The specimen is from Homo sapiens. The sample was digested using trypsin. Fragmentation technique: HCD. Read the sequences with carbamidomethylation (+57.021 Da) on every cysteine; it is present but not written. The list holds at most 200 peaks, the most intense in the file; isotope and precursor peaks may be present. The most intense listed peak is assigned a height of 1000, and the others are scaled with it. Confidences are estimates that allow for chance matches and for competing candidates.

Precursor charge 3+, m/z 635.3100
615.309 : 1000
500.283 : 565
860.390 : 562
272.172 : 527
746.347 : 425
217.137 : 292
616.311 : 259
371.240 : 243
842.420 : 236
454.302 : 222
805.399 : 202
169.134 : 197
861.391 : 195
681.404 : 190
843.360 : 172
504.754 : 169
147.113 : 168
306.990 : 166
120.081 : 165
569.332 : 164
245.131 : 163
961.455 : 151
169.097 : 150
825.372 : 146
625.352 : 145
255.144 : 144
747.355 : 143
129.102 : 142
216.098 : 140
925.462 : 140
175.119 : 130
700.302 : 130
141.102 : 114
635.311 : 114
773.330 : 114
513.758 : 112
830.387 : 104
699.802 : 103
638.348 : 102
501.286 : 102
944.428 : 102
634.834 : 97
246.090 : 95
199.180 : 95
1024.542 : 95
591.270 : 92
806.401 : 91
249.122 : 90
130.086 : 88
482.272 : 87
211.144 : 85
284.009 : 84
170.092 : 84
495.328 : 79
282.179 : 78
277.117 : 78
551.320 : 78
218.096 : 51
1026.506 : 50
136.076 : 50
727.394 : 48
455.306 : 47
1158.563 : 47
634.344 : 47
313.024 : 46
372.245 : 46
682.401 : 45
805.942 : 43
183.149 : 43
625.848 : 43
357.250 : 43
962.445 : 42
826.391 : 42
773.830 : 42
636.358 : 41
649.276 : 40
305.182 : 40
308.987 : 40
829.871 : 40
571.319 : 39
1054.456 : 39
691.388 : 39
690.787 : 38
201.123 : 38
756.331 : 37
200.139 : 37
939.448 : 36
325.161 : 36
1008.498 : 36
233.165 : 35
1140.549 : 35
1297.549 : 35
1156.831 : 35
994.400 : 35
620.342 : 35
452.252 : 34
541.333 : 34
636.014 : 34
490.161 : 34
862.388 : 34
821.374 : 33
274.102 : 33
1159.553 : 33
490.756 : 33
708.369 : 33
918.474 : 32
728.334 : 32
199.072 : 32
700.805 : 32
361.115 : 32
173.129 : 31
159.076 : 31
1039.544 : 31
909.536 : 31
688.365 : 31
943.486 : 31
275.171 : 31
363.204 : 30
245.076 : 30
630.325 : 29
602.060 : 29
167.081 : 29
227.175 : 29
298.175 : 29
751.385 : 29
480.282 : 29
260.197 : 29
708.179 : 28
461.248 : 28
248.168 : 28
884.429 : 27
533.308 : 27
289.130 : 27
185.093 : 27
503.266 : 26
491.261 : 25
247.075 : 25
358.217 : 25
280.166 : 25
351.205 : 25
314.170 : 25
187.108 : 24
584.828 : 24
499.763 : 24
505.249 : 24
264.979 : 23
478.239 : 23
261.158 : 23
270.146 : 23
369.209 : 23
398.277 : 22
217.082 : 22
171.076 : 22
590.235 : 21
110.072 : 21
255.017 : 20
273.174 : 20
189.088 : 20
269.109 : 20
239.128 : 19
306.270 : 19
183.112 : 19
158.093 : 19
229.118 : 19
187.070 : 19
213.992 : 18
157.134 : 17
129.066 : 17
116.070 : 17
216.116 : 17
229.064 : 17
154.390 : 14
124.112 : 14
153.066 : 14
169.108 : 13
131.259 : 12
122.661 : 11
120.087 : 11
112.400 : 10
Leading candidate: APLSTVSAN[Deamidated]TTNMDEVPR (confidence 98%)
Elemental formula: C78H130N22O31S | Calculated monoisotopic mass: 1902.8993 Da | Precursor error: +4.7 ppm | Intensity explained: 53% | Cleavages seen: 14 of 17 | Protein: Low density lipoprotein receptor adapter protein 1 (LDLRAP1, Q5SW96) | Protein positions: 221-238 | Protein's organism: Homo sapiens | Order not fixed by the main ion series: A1-P2, T5-V6, S7-A8
Labelled peaks: {"615.309": "y5", "500.283": "y4", "860.390": "y7", "272.172": "y2", "746.347": "y6", "616.311": "y5 isotope", "371.240": "y3", "842.420": "b9", "861.391": "y7 isotope", "843.360": "y7-NH3", "569.332": "b6", "961.455": "y8", "169.097": "b2", "255.144": "y2-NH3", "747.355": "y6 isotope", "216.098": "int(TN)", "925.462": "b10-H2O", "175.119": "y1", "141.102": "a2", "635.311": "prec 3+", "638.348": "b7-H2O", "501.286": "y4 isotope", "944.428": "y8-NH3", "246.090": "int(NM)", "482.272": "y4-H2O", "211.144": "int(PL)", "282.179": "b3", "551.320": "b6-H2O", "218.096": "int(NM-CO)", "1026.506": "b11-H2O", "727.394": "b8", "1158.563": "b12", "372.245": "y3 isotope", "183.149": "int(PL-CO)", "201.123": "int(LS)", "1140.549": "b12-H2O", "452.252": "b5-H2O", "541.333": "a6", "490.161": "int(NMDE)", "862.388": "y7 2nd isotope", "274.102": "int(SAN[Deamidated])", "728.334": "y6-H2O", "199.072": "int(N[Deamidated]T-H2O)", "361.115": "int(NMD)", "173.129": "int(LS-CO)", "159.076": "int(SA)", "943.486": "b10", "245.076": "int(DE)", "298.175": "int(PLS)", "247.075": "int(MD)", "280.166": "int(PLS-H2O)", "351.205": "b4-H2O", "187.108": "int(VS)", "369.209": "b4", "217.082": "int(N[Deamidated]T)", "171.076": "int(ST-H2O)", "273.174": "y2 isotope", "189.088": "int(ST)", "183.112": "int(LS-H2O)", "158.093": "y1-NH3", "229.118": "int(EV)", "187.070": "int(AN[Deamidated])"}